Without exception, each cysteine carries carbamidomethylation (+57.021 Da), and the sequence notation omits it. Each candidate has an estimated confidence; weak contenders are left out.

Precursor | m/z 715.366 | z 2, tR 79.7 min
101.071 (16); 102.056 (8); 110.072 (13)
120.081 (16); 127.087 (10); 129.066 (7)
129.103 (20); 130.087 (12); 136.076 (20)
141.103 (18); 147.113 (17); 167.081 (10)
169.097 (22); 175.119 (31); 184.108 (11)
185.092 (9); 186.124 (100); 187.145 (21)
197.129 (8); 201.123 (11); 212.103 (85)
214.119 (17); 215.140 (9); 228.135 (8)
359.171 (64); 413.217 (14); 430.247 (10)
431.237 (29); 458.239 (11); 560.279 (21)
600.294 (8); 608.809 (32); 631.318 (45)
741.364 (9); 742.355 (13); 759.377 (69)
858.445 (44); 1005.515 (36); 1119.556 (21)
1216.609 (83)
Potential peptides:
#1 NVPNFVQAEGQAR, 0.99
PTMs: none
Molecular formula: C61H96N20O20
Explained intensity: 78%
Bond coverage: 9 of 12
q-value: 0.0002
Protein's organism: Caenorhabditis elegans
Neutral mass: 1428.717 Da
Residues whose order the peaks leave open: N1-V2, G10-A12
What each peak is: y1 175.119 | y4 431.237 | y5 560.279 | y6 631.318 | y7 759.377 | y8 858.445 | y9 1005.515 | y10 1119.556 | y11 1216.609 | y11++ 608.809 | b2 214.119 | y7-H2O 741.364 | y7-NH3 742.355 | y11-NH3++ 600.294 | a2 186.124 | int PN-CO 184.108 | int VP 197.129 | int PN 212.103 | int VQ 228.135 | int PNF 359.171 | int VPNF 458.239 | imm Q 101.071 | imm E 102.056 | imm F 120.081

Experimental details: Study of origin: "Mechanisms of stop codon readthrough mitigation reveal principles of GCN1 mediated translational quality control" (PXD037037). The study's record names Caenorhabditis elegans and Homo sapiens. The peptides result from digestion with trypsin. Instrument = Q Exactive HF; fragmentation = HCD.